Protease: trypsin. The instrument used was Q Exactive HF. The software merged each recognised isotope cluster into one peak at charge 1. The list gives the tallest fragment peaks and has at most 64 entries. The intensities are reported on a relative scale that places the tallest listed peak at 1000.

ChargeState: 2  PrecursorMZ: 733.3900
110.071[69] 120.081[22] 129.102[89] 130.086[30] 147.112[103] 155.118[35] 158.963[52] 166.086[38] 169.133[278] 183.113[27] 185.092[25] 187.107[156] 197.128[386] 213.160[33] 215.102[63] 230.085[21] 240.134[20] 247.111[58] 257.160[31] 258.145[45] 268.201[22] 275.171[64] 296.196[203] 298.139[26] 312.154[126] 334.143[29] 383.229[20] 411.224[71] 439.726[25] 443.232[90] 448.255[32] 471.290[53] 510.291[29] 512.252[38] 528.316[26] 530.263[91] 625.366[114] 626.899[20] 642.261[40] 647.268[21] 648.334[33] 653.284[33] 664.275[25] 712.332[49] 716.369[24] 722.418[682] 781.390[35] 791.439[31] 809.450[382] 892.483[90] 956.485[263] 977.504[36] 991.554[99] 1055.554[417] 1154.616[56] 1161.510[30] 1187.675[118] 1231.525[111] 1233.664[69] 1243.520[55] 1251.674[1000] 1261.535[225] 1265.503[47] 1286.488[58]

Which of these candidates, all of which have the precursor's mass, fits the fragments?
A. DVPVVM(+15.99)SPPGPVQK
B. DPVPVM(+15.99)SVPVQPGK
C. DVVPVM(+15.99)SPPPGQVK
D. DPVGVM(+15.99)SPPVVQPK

A

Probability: 99%
Fragment annotation:
129.10: y1-18
130.09: y1-17
147.11: y1
169.13: int. VP-28
185.09: int. SP
187.11: a2
197.13: int. VP
215.10: b2
247.11: int. VM(+15.99)
257.16: y2-18
258.15: y2-17
275.17: y2
296.20: int. VPV
312.15: b3
334.14: int. VM(+15.99)S
383.23: a4
411.22: b4
443.23: int. PVVM(+15.99)
448.26: int. PPGPV
471.29: y4
510.29: b5
528.32: y5
530.26: int. PVVM(+15.99)S
625.37: y6
722.42: y7
791.44: y8-18
809.45: y8
892.48: y9-64
956.49: y9
991.55: y10-64
1055.55: y10
1154.62: y11
1187.68: y12-64
1233.66: y12-18
1251.67: y12